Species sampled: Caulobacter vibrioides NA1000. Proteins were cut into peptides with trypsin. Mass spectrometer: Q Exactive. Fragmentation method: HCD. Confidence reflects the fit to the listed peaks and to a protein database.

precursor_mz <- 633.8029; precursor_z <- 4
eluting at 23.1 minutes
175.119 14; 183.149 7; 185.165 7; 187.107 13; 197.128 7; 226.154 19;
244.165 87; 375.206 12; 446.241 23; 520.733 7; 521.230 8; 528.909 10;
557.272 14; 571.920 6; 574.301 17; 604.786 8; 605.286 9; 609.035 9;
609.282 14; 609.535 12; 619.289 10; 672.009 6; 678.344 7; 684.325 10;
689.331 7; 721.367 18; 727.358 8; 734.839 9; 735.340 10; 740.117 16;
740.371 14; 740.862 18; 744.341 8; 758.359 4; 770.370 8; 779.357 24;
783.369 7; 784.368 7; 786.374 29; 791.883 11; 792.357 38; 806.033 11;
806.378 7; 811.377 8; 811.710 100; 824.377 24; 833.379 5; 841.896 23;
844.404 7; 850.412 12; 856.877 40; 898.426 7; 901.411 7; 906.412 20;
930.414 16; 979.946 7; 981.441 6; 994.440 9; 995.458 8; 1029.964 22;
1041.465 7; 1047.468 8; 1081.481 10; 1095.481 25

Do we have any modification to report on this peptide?
The answer is no.

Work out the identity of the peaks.
y2 (244.17) | y3 (375.21) | y4 (446.24) | y5 (574.30) | y6 (721.37) | y7 (850.41) | y13++ (824.38) | y19+++ (779.36) | y20+++ (811.71) | y20++++ (609.04) | b2 (197.13) | b14++ (841.90) | b15++ (906.41) | b16++ (979.95) | y2-H2O (226.15) | y5-NH3 (557.27) | y7-NH3 (833.38) | y20++++ isotope (609.28) | y20++++ 2nd isotope (609.54)

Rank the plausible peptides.
  VPTRTNTDDRYFTDEFQAMPK [99%]